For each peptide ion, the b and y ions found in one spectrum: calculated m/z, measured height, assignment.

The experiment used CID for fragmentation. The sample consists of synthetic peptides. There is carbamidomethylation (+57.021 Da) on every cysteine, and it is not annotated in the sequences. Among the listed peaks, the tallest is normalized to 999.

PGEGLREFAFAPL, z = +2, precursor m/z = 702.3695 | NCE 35
229.15: 300 "y2"; 284.12: 10 "b3"; 300.19: 80 "y3"; 479.24: 30 "b9(2+)"; 552.78: 100 "b10(2+)"; 588.30: 200 "b11(2+)"
610.33: 20 "b6"; 636.82: 200 "b12(2+)"; 665.37: 60 "y6"; 739.37: 20 "b7"; 886.44: 50 "b8"; 950.51: 20 "y8"
957.48: 100 "b9"; 1104.55: 300 "b10"; 1175.58: 999 "b11"

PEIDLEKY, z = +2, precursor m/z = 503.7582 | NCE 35
182.08: 310 "y1"; 227.10: 649 "b2"; 310.18: 470 "y2"; 340.19: 240 "b3"; 390.71: 30 "y6(2+)"; 413.22: 120 "b7(2+)"
439.22: 400 "y3"; 455.21: 420 "b4"; 552.30: 509 "y4"; 568.30: 140 "b5"; 667.33: 370 "y5"; 697.34: 659 "b6"
780.41: 999 "y6"; 825.44: 350 "b7"; 909.46: 200 "y7"

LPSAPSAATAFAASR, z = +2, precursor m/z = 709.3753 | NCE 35
211.14: 10 "b2"; 262.15: 20 "y2"; 298.18: 30 "b3"; 333.19: 20 "y3"; 369.21: 110 "b4"; 404.23: 40 "y4"
525.27: 220 "y11(2+)"; 551.29: 80 "y5"; 560.79: 60 "y12(2+)"; 622.33: 70 "y6"; 624.34: 30 "b7"; 652.83: 360 "y14(2+)"
695.37: 10 "b8"; 723.38: 120 "y7"; 794.42: 150 "y8"; 865.45: 80 "y9"; 867.46: 10 "b10"; 952.48: 100 "y10"
1049.54: 999 "y11"; 1120.57: 70 "y12"; 1207.61: 150 "y13"

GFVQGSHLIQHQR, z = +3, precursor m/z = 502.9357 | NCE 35
205.10: 120 "b2"; 303.18: 20 "y2"; 304.17: 80 "b3"; 397.74: 20 "y6(2+)"; 432.22: 20 "b4"; 440.24: 60 "y3"
466.26: 30 "y7(2+)"; 470.26: 20 "b9(2+)"; 489.25: 30 "b5"; 538.29: 639 "y9(2+)"; 568.30: 70 "y4"; 602.32: 589 "y10(2+)"
651.85: 999 "y11(2+)"; 666.84: 10 "b12(2+)"; 681.38: 20 "y5"; 826.42: 20 "b8"

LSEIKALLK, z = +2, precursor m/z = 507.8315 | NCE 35
147.11: 48 "y1"; 201.12: 714 "b2"; 260.20: 71 "y2"; 330.17: 119 "b3"; 343.25: 71 "y6(2+)"; 373.28: 71 "y3"
407.77: 975 "y7(2+)"; 443.25: 95 "b4"; 444.32: 238 "y4"; 451.29: 999 "y8(2+)"; 572.41: 285 "y5"; 642.38: 48 "b6"
685.50: 309 "y6"; 755.47: 143 "b7"; 814.54: 809 "y7"; 868.55: 238 "b8"; 901.57: 119 "y8"

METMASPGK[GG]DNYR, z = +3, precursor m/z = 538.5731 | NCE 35
261.09: 130 "b2"; 362.14: 30 "b3"; 405.20: 20 "y5(2+)"; 433.71: 20 "y6(2+)"; 452.23: 30 "y3"; 482.24: 320 "y7(2+)"
493.18: 10 "b4"; 524.23: 20 "b9(2+)"; 525.75: 70 "y8(2+)"; 561.27: 120 "y9(2+)"; 564.22: 10 "b5"; 567.25: 60 "y4"
626.79: 140 "y10(2+)"; 651.25: 20 "b6"; 677.31: 999 "y11(2+)"; 741.84: 260 "y12(2+)"; 866.41: 10 "y6"; 963.46: 50 "y7"
1050.50: 10 "y8"